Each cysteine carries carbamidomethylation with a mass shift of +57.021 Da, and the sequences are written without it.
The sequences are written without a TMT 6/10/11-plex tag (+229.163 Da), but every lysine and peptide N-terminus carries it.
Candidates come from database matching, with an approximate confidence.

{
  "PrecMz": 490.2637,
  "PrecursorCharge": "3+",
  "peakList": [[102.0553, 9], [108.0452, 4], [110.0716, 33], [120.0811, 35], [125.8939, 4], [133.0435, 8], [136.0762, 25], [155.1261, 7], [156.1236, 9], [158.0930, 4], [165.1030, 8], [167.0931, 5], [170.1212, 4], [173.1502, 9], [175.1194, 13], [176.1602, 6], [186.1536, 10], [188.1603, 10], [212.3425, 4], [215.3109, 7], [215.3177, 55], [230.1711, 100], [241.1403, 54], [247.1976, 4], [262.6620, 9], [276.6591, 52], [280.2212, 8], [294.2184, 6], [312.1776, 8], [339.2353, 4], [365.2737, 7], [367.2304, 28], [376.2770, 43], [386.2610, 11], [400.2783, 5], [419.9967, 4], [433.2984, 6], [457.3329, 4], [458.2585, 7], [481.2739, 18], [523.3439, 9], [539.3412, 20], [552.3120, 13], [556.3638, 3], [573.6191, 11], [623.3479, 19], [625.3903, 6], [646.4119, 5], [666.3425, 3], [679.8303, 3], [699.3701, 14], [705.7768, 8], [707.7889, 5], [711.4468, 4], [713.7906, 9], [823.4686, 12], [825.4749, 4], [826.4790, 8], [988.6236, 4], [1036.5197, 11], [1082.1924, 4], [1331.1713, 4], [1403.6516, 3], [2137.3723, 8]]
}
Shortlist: {"HNAAFCYK": "almost certain, 99%"}
Elemental formula: C61[13C]8H103N15[15N]2O16S; Monoisotopic mass: 1467.7698 Da; Precursor mass error: -0.4 ppm; Backbone bonds with an ion: 7 of 7; Protein match: Sorbitol dehydrogenase (SORD, Q00796); Measured neutral mass: 1467.769 Da; Residues whose order the peaks leave open: none
Peak labels: [(230.1711, "intact tag"), (241.1403, "b2(2+)"), (276.6591, "b3(2+)"), (376.2770, "y1"), (120.0811, "immonium F"), (110.0716, "immonium H"), (367.2304, "b1"), (136.0762, "immonium Y"), (539.3412, "y2"), (623.3479, "b4"), (481.2739, "b2"), (699.3701, "y3"), (552.3120, "b3"), (133.0435, "immonium C(cam)"), (312.1776, "b4(2+)"), (339.2353, "a1")]

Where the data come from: The sample was prepared from Homo sapiens. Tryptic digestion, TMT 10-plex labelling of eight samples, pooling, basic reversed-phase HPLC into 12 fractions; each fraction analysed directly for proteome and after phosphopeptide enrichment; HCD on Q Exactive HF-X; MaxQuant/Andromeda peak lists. Recorded for this sample: strain: iPSC line with NKX2-1 GFP and SFTPC tdTomato reporters; material: iPSC-derived alveolar epithelial type 2 cells; genotype: doxycycline-inducible KRAS G12D in AAVS1; extract: whole proteome; tmt mix: doxycycline vs vehicle. Proteins were cut into peptides with trypsin. MS/MS acquired on Q Exactive HF-X. Fragment peaks have been charge-reduced to 1+ wherever their charge could be determined.